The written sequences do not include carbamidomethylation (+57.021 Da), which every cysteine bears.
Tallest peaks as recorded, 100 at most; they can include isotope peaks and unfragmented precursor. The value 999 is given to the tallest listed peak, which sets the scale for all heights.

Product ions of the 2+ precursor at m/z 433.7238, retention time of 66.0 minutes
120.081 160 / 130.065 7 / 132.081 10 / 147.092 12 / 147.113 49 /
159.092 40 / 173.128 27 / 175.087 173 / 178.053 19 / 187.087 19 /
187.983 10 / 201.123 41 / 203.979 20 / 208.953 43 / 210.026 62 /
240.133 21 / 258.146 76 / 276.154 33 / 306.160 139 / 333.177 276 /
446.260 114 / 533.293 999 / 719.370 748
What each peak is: y1 = 147.113, y2 = 276.154, y3 = 333.177, y4 = 446.260, y5 = 533.293, y6 = 719.370, y2-18 = 258.146, a2 = 306.160, internal SL-28 = 173.128, internal SL = 201.123, F immonium = 120.081, W immonium = 159.092
Peptide: FWSLGEK - very high
Modified residues: none
Elemental formula: C42H59N9O11
Error: -0.4 ppm
Matched intensity: 87%
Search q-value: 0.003
Source protein: Matrix-remodeling-associated protein 5 (MXRA5, Q9NR99)
Taxon: Homo sapiens
Observed mass: 865.433 Da
Order not shown by the fragments: none

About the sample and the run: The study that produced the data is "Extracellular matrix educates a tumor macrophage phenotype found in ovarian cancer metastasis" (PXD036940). The biological source of the sample is Homo sapiens. Sample conditions: clinical group: ovarian cancer metastasis; extract: ECM enrichment, urea solubilization, trypsin digest. Protein cleavage by trypsin. The instrument was Q Exactive.